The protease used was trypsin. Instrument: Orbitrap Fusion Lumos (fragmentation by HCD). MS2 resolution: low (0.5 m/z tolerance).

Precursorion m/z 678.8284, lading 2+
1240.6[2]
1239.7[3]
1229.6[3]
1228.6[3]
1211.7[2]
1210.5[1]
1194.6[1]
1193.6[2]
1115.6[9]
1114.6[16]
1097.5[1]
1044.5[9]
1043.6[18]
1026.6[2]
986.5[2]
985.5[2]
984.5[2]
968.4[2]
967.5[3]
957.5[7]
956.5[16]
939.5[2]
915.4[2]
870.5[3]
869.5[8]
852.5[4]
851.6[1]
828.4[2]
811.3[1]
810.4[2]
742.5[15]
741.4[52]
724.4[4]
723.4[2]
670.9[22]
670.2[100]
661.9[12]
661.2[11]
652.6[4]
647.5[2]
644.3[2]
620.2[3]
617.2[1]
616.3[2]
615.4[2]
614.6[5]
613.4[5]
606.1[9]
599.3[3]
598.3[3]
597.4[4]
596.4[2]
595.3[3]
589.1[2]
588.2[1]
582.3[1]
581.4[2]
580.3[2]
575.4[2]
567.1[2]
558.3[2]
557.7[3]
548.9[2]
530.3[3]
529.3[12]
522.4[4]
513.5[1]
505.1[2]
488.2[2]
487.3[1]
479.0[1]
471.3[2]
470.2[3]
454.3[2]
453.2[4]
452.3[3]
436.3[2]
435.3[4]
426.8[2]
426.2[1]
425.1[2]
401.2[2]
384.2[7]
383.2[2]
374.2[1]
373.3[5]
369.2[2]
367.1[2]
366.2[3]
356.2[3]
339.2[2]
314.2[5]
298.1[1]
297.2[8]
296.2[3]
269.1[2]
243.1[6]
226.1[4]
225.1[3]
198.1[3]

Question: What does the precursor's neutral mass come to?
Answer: 1355.642 Da. Working: subtract the proton mass 1.00728 from the m/z, then multiply by 2.

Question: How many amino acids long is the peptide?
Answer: A total of 12 residues.

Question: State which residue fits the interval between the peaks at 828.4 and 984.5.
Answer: The two peaks differ by 156.1; this matches arginine (R), residue mass 156.1.

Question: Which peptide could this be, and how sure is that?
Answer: QNASSQPDRPEK (confidence 99%)

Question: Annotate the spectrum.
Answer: 225.1 (b_2-18); 226.1 (b_2-17); 243.1 (b_2); 296.2 (b_3-18); 297.2 (b_3-17); 314.2 (b_3); 356.2 (y_3-17); 383.2 (b_4-18); 384.2 (b_4-17); 401.2 (b_4); 435.3 (y_7^2); 470.2 (b_5-18); 522.4 (y_9^2); 529.3 (y_4); 530.3 (y_4 M+1); 599.3 (b_6-17); 606.1 (y_11-18^2 or b_11^2); 670.2 (prec-18^2); 723.4 (y_6-18); 724.4 (y_6-17); 741.4 (y_6); 742.5 (y_6 M+1); 810.4 (b_8-18); 828.4 (b_8); 852.5 (y_7-17); 869.5 (y_7); 870.5 (y_7 M+1); 939.5 (y_8-17); 956.5 (y_8); 957.5 (y_8 M+1); 967.5 (b_9-17); 968.4 (b_9-17 M+1); 984.5 (b_9); 1026.6 (y_9-17); 1043.6 (y_9); 1044.5 (y_9 M+1); 1114.6 (y_10); 1115.6 (y_10 M+1); 1193.6 (b_11-17); 1194.6 (b_11-17 M+1); 1211.7 (y_11-17); 1228.6 (y_11); 1229.6 (y_11 M+1)

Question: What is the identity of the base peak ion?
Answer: You are looking at prec-18^2 at m/z 670.2, which corresponds to the whole peptide after loss of water.

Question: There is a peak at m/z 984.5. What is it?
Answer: The peak at m/z 984.5 is b_9: the first 9 residues (QNASSQPDR), charge 1+.

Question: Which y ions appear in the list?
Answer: y4, y6, y7, y8, y9, y10 and y11.